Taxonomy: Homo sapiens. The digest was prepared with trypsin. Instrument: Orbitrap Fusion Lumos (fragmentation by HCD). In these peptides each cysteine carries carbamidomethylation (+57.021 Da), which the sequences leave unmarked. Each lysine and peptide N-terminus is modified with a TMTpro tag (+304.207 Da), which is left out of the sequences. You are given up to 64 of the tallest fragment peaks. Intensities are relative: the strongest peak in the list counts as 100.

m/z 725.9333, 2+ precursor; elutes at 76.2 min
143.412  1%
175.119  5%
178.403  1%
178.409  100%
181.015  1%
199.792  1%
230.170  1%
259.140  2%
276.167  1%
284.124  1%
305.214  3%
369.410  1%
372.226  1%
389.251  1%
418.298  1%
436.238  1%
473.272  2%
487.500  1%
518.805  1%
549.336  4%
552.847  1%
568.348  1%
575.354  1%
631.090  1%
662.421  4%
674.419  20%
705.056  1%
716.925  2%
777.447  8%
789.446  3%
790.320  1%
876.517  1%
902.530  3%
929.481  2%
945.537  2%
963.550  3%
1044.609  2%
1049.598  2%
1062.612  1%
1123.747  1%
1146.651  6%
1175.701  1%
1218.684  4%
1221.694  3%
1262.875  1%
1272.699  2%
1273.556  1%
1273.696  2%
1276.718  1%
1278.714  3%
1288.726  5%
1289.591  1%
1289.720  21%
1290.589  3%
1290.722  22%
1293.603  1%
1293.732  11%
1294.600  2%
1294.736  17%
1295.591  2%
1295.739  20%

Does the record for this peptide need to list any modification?
The answer is no.

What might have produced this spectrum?
PFIDVSVITR
ID confidence: 0.99

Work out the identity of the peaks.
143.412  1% ?
175.119  5% y1
178.403  1% ?
178.409  100% ?
181.015  1% ?
199.792  1% ?
230.170  1% ?
259.140  2% y2-NH3
276.167  1% y2
284.124  1% ?
305.214  3% whole tag
369.410  1% ?
372.226  1% y3-NH3
389.251  1% y3
418.298  1% ?
436.238  1% ?
473.272  2% ?
487.500  1% ?
518.805  1% ?
549.336  4% b2
552.847  1% ?
568.348  1% ?
575.354  1% y5
631.090  1% ?
662.421  4% b3
674.419  20% y6
705.056  1% ?
716.925  2% prec-H2O++
777.447  8% b4
789.446  3% y7
790.320  1% ?
876.517  1% b5
902.530  3% y8
929.481  2% ?
945.537  2% b6-H2O
963.550  3% b6
1044.609  2% b7-H2O
1049.598  2% y9
1062.612  1% b7
1123.747  1% ?
1146.651  6% ?
1175.701  1% b8
1218.684  4% ?
1221.694  3% ?
1262.875  1% ?
1272.699  2% ?
1273.556  1% ?
1273.696  2% ?
1276.718  1% ?
1278.714  3% ?
1288.726  5% ?
1289.591  1% ?
1289.720  21% ?
1290.589  3% ?
1290.722  22% ?
1293.603  1% ?
1293.732  11% ?
1294.600  2% ?
1294.736  17% ?
1295.591  2% ?
1295.739  20% ?

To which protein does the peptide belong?
Intermembrane lipid transfer protein VPS13C (VPS13C, Q709C8), residues 3239 to 3248.

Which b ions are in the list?
b2, b3, b4, b5, b6, b7 and b8.

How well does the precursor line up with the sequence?
The calculated m/z is 725.9331, so the error is +0.3 ppm.

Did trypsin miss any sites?
No missed cleavages.